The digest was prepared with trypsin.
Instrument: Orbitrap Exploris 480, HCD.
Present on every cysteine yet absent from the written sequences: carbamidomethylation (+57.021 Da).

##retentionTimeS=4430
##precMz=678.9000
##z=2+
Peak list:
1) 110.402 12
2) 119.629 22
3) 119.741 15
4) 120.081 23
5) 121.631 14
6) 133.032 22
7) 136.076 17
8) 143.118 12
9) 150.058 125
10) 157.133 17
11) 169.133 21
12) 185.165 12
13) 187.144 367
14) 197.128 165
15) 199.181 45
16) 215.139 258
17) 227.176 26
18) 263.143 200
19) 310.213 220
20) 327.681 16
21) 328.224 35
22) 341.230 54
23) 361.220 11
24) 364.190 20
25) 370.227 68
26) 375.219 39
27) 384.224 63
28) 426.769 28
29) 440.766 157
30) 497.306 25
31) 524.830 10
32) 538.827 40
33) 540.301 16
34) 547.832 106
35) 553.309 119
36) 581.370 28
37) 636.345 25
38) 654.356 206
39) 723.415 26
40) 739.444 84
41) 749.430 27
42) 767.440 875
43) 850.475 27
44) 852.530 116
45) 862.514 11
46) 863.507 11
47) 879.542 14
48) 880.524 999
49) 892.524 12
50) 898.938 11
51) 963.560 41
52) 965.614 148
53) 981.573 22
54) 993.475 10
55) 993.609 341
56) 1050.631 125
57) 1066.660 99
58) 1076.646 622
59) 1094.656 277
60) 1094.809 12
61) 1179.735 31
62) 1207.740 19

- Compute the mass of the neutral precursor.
  That works out to 1355.785 Da: (m/z − 1.00728) × 2.

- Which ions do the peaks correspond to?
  {"y1": 150.06, "y2": 263.14, "y3": 364.19, "b3": 341.23, "b5": 553.31, "b6": 654.36, "b6++": 327.68, "b7": 767.44, "b7++": 384.22, "b8": 880.52, "b8++": 440.77, "b9": 993.61, "b9++": 497.31, "b10": 1094.66, "b10++": 547.83, "b11": 1207.74, "b6-H2O": 636.35, "b7-H2O": 749.43, "b7-H2O++": 375.22, "b8-H2O": 862.51, "b10-H2O": 1076.65, "b10-H2O++": 538.83, "a2": 157.13, "a7": 739.44, "a8": 852.53, "a9": 965.61, "a10": 1066.66, "internal-TI-CO": 187.14, "internal-TI-H2O": 197.13, "internal-IL-CO": 199.18, "internal-TI": 215.14, "internal-IL": 227.18, "internal-TIL-H2O": 310.21, "internal-TIL": 328.22, "internal-PDTIL": 540.30}

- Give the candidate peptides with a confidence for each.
  AIRPDTILITIM, probability 99%

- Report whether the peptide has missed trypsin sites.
  The peptide contains none.